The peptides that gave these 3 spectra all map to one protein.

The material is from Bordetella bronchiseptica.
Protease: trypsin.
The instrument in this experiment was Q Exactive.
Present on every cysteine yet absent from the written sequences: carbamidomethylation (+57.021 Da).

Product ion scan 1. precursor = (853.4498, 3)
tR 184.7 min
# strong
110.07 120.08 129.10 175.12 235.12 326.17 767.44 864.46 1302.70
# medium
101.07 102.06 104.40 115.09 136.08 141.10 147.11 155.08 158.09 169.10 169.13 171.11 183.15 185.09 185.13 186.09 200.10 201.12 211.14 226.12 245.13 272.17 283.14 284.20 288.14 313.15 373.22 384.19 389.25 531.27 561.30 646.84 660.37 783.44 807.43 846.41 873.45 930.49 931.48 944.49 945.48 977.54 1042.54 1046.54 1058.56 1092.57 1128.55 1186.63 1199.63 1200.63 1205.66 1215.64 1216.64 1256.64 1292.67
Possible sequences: {"KLMVNKDDPSQPLDIGFVGDITR": "99%"}
Matched peaks:
mz,ion
120.08,Imm-F
864.46,y8
1302.70,y12
326.17,int(PLD)
175.12,y1
1092.57,y10
977.54,y9
660.37,y6
561.30,y5
1215.64,y22++
389.25,y3
1256.64,b11
101.07,Imm-Q
1205.66,y11
807.43,y7
944.49,b8
373.22,b3
158.09,y1-NH3
313.15,int(PSQ)
1128.55,b10

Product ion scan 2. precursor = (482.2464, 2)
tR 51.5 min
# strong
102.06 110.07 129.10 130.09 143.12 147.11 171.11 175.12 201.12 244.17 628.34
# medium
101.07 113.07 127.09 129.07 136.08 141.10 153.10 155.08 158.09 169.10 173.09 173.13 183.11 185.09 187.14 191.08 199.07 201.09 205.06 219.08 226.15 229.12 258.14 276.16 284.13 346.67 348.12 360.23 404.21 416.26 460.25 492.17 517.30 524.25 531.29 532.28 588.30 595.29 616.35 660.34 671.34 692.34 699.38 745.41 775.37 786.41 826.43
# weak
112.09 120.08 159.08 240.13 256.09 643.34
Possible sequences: {"M(+15.99)AEVLGAEK": "99%"}
Matched peaks:
mz,ion
129.10,y1-H2O
147.11,y1
130.09,y1-NH3
102.06,Imm-E
191.08,a2
404.21,y4
219.08,b2
517.30,y5
155.08,b2-CH4SO
348.12,b3
745.41,y7
258.14,y2-H2O
284.13,b3-CH4SO
276.16,y2

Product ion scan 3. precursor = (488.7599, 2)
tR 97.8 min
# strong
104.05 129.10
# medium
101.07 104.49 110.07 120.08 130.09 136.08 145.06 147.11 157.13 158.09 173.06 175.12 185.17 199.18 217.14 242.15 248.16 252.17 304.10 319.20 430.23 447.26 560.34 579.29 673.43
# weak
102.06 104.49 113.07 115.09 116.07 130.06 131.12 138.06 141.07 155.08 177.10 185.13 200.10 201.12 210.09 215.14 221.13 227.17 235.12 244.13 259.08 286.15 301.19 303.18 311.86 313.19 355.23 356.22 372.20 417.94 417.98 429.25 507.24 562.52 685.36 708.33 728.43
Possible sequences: {"DGMLIQATK": "99%"}
Matched peaks:
mz,ion
104.05,Imm-M
129.10,y1-H2O
560.34,y5
673.43,y6
199.18,int(LI-CO)
147.11,y1
319.20,y3
248.16,y2
447.26,y4
130.09,y1-NH3
242.15,int(IQ)
145.06,a2
173.06,b2
304.10,b3
101.07,Imm-Q
430.23,y4-NH3
429.25,y4-H2O
313.19,int(IQA)
227.17,int(LI)
200.10,int(QA)
355.23,int(LIQ)
301.19,y3-H2O

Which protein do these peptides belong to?
Acetylglutamate kinase (argB, Q7WEW1).

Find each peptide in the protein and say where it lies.
DGMLIQATK (135-143), KLMVNKDDPSQPLDIGFVGDITR (144-166), MAEVLGAEK (207-215).

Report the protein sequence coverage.
The coverage comes to 41 of 300 residues, or 14%.